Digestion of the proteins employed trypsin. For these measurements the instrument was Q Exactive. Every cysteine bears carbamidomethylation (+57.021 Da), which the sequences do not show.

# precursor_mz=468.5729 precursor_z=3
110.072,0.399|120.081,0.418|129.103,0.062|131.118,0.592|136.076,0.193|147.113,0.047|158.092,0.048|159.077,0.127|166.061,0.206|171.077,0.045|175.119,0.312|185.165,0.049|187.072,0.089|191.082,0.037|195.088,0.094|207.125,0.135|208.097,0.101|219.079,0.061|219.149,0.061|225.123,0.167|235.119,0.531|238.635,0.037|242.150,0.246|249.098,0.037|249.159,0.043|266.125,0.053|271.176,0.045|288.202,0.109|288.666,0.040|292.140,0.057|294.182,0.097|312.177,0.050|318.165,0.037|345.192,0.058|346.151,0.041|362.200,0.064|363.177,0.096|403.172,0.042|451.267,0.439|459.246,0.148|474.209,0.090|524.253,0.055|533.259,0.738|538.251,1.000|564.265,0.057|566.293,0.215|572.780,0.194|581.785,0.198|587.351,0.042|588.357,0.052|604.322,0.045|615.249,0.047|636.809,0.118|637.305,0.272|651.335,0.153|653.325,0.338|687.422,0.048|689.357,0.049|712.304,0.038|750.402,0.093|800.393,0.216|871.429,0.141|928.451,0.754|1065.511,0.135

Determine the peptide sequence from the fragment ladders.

In neutral form, the 3+ precursor at m/z 468.5729 has a mass of 1402.697 Da.

Take water plus a proton (19.018) as the start and read the y series from the C-terminus:
y1 175.119: +156.101 = R
y2 288.202: +113.083 = L/I
y3 451.267: +163.065 = Y
y4 566.293: +115.026 = D
y5 653.325: +87.032 = S
y6 800.393: +147.068 = F
y7 871.429: +71.036 = A
y8 928.451: +57.022 = G
y9 1065.511: +137.060 = H
Intact peptide (MH+) less the final y ion: 338.19 = a stretch that the mass alone does not identify

b series, N-terminal end first, starting from the mass of a proton (1.007):
b2 242.150: +241.143 = perhaps L/I + Q (order unknown)
b(n) 604.322: +362.172 = a stretch that the mass alone does not identify

Across the two ladders, b 242.150 to the complement of y 1065.511: 97.05 = P

What the steps support is <gap 241.143>PHGAFSDYLR; they leave the rest open. Mass does not tell L from I, so L stands for either.

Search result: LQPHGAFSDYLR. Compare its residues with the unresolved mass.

LQ accounts for the 241.143 gap (calc. 241.143).
Peptide mass: 1402.699 Da (calculated).

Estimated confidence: 99%
Interpreted peaks: {"110.072": "immonium H", "120.081": "immonium F", "136.076": "immonium Y", "158.092": "y1-NH3", "175.119": "y1", "195.088": "int HG", "207.125": "int PH-CO", "225.123": "b2-NH3", "235.119": "int PH", "238.635": "b4 2+", "242.150": "b2", "266.125": "int HGA", "271.176": "y2-NH3", "288.202": "y2", "292.140": "int PHG", "318.165": "y5-H2O 2+", "363.177": "int QPH", "451.267": "y3", "524.253": "y9-H2O 2+", "533.259": "y9 2+", "566.293": "y4", "572.780": "y10-H2O 2+", "581.785": "y10 2+", "604.322": "b6", "636.809": "y11-H2O 2+", "637.305": "y11-NH3 2+", "653.325": "y5", "800.393": "y6", "871.429": "y7", "928.451": "y8", "1065.511": "y9"}